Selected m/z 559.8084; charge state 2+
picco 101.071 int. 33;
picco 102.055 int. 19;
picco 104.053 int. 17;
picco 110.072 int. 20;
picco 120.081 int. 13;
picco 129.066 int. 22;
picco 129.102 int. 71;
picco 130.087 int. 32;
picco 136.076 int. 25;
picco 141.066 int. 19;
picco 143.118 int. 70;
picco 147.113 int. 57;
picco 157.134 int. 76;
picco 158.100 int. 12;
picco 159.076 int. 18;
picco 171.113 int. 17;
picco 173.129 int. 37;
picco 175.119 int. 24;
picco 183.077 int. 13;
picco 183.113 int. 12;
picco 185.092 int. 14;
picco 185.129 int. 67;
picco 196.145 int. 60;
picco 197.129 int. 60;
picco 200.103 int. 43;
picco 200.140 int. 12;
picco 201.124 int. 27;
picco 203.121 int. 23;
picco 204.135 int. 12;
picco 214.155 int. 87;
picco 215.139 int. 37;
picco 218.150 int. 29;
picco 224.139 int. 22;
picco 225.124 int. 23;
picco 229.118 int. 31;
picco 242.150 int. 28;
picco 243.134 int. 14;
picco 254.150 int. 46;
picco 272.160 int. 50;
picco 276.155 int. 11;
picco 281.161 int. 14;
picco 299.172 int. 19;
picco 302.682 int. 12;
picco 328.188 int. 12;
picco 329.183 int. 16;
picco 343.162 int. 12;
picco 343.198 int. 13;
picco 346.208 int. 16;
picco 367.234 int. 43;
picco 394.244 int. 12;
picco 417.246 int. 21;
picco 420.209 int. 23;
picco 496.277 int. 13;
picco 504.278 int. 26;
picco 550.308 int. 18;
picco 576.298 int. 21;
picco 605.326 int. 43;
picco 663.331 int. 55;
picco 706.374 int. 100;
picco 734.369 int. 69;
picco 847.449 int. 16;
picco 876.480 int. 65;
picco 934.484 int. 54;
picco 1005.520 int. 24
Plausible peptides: {"IASLASGVGSEK": 0.99}
Modifications: none
Precursor mass error: +3.9 ppm
Explained intensity: 38%
Bonds covered: 9 of 11
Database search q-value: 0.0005
Precursor neutral mass: 1117.602 Da
Order not shown by the fragments: G7-V8, G9-S10
Peak annotations:
ion	m/z
a_2	157.134
y_1-H2O	129.102
y_8	734.369
b_2	185.129
y_1	147.113
y_7	663.331
y_10	934.484
b_3	272.160
b_3-H2O	254.150
b_4-H2O	367.234
y_1-NH3	130.087
y_11	1005.520
y_4	420.209
y_6	576.298
Imm-E	102.055
int LASG	329.183
y_9	847.449
int ASLA	343.198
y_2	276.155

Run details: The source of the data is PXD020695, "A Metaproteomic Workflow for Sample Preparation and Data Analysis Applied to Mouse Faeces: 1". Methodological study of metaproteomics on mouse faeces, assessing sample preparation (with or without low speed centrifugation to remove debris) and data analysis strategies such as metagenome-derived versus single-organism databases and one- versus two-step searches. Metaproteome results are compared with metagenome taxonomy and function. Sample conditions: organism: mouse gut metagenome; material: faeces. enzyme=trypsin. Instrument: Q Exactive HF (fragmentation by HCD).